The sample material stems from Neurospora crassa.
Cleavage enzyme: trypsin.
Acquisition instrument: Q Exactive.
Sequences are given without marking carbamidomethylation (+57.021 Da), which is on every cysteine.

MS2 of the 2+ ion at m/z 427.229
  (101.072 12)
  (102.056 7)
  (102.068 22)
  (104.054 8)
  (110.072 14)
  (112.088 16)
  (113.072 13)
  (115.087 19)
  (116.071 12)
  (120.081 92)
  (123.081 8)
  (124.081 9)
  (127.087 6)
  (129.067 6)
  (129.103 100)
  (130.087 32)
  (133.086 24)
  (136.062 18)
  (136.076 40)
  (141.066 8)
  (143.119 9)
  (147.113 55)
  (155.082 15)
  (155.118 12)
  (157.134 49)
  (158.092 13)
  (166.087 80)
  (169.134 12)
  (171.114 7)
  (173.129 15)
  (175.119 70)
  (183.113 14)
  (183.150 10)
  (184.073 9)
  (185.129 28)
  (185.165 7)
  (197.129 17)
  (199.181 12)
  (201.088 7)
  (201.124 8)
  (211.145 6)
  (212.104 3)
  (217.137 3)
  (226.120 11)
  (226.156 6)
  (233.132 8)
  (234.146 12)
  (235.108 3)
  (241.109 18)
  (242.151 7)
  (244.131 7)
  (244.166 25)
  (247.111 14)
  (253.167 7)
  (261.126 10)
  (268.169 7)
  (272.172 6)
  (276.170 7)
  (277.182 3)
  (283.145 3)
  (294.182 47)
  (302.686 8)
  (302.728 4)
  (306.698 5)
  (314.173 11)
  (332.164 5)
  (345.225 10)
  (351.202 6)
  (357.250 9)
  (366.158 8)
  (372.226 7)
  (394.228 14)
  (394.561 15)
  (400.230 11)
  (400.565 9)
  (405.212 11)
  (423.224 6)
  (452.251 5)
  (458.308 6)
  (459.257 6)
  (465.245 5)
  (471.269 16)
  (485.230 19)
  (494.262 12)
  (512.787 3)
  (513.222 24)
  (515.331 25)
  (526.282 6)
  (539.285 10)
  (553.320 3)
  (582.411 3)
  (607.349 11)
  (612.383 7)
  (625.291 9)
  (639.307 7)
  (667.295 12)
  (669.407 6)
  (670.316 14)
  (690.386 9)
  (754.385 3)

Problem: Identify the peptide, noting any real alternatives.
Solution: VM[Oxidation]LAEFK
Confidence in the match: 99%
Other possibilities: none in contention

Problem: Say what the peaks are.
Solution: 129.103 y1-H2O, 120.081 imm. F, 147.113 y1, 294.182 y2, 130.087 y1-NH3, 183.113 b2-CH4SO, 247.111 b2, 494.262 y4, 607.349 y5, 405.212 y3-H2O, 690.386 y6-CH4SO, 104.054 imm. M, 102.056 imm. E, 276.170 y2-H2O, 423.224 y3, 754.385 y6

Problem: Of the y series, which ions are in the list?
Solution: y1, y2, y3, y4, y5 and y6.